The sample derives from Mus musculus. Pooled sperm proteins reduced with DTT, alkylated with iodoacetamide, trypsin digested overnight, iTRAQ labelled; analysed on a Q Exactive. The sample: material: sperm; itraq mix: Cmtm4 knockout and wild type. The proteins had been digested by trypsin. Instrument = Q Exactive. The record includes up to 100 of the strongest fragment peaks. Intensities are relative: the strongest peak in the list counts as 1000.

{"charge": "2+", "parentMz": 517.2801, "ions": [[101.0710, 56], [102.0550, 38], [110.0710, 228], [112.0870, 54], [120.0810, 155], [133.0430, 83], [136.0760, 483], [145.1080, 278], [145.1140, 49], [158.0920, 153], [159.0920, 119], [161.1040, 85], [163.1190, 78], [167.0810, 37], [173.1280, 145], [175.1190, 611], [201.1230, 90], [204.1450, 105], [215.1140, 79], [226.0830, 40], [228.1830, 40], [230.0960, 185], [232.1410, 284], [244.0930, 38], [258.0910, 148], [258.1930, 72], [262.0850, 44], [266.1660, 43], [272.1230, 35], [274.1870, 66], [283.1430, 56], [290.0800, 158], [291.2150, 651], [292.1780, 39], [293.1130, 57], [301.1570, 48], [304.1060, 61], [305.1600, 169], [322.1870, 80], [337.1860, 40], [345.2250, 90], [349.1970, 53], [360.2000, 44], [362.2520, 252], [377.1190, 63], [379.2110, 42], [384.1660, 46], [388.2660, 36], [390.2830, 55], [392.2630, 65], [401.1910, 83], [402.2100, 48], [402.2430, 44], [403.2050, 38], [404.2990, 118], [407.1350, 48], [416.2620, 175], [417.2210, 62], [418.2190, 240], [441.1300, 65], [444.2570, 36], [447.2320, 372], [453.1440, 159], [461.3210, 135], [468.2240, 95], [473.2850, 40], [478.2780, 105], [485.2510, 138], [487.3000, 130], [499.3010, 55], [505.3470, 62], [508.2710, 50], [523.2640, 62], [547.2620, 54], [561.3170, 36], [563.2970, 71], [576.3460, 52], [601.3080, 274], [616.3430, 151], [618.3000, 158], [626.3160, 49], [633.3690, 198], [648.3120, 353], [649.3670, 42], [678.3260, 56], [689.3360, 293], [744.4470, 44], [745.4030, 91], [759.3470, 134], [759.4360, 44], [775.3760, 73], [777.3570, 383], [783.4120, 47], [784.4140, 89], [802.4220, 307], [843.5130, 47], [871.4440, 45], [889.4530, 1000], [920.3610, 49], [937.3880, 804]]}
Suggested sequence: (itraq4)-SLAAEWGR, probability 99%
Error: -1.7 ppm | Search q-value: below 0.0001
Annotation: 175.1190 [y_1]; 802.4220 [b_6]; 689.3360 [y_6]; 232.1410 [b_1]; 145.1080 [whole tag]; 418.2190 [y_3]; 416.2620 [b_3]; 618.3000 [y_5]; 158.0920 [y_1-NH3]; 616.3430 [b_5]; 487.3000 [b_4]; 159.0920 [Imm-W]; 204.1450 [a_1]; 345.2250 [b_2]; 784.4140 [b_6-H2O]; 401.1910 [y_3-NH3]; 215.1140 [y_2-NH3]; 547.2620 [y_4]; 112.0870 [Imm-R-NH3]; 508.2710 [prec-H2O++]; 102.0550 [Imm-E]; 388.2660 [a_3]; 272.1230 [int AAE]